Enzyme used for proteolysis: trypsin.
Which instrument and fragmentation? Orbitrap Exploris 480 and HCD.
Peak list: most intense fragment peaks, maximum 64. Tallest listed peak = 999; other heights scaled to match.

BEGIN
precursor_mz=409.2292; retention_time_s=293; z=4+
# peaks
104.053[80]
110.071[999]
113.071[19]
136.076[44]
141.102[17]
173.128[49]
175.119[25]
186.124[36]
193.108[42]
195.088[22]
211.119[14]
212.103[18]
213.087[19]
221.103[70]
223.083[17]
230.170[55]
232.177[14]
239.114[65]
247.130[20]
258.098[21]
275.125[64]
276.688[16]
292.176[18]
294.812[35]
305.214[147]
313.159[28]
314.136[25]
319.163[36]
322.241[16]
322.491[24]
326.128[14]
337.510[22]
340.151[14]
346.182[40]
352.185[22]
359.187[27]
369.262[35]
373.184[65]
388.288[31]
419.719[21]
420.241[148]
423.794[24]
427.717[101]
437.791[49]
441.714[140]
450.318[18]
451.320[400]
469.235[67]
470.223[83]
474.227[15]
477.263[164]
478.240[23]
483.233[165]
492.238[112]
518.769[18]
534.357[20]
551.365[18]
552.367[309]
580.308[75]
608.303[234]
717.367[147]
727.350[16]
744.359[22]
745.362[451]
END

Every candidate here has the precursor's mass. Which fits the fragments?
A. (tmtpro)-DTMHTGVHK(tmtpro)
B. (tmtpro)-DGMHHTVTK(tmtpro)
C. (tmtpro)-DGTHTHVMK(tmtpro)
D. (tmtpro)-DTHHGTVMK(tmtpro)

(tmtpro)-DGMHHTVTK(tmtpro), option B.

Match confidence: very strong, 99%
Marked peaks:
451.32,y1
552.37,y2
276.69,y2++
420.24,b1
477.26,b2
608.30,b3
745.36,b4
373.18,b4++
441.71,b5++
294.81,b5+++
492.24,b6++
534.36,y2-H2O
727.35,b4-H2O
483.23,b6-H2O++
580.31,a3
717.37,a4
211.12,internal HT-CO
221.10,internal HT-H2O
239.11,internal HT
247.13,internal HH-CO
275.13,internal HH
326.13,internal GMH
104.05,imm(M)
110.07,imm(H)
305.21,cleaved tag